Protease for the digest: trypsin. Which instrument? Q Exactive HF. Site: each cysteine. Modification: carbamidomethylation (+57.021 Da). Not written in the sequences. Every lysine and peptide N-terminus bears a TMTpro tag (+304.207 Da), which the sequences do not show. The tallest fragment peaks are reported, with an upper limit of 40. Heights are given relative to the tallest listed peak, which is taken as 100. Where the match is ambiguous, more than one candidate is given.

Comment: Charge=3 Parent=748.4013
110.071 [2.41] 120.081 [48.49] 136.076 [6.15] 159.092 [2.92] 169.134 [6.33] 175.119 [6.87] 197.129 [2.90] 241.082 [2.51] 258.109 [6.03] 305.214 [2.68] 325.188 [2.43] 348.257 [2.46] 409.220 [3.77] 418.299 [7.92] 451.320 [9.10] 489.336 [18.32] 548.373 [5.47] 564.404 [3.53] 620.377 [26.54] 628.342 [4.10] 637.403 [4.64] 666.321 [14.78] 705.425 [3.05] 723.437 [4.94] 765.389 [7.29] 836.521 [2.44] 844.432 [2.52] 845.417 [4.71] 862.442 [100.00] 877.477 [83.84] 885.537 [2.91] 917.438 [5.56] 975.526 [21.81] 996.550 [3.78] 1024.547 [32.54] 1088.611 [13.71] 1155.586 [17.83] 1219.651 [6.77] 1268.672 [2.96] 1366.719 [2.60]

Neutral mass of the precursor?
Taking the proton mass 1.00728 off the m/z and then multiplying by 3 gives 2242.182 Da.

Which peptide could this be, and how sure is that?
LAMQEFMILPVGAESFR 0.99

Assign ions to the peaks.
immonium F 120.08; int(PV-28) 169.13; y1 175.12; int(PV) 197.13; int(QE) 258.11; intact tag 305.21; int(PVGA) 325.19; y3 409.22; b1 418.30; b2 489.34; b3 620.38; y6 666.32; y7 765.39; y8-18 844.43; y8-17 845.42; y8 862.44; b5 877.48; y9 975.53; a6 996.55; b6 1024.55; y10 1088.61; b7 1155.59; y11 1219.65; b8 1268.67; y12 1366.72

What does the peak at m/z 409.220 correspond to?
The m/z 409.220 peak is y3, meaning the last 3 residues (SFR), charge 1+.

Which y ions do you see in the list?
y1, y3, y6, y7, y8, y9, y10, y11 and y12.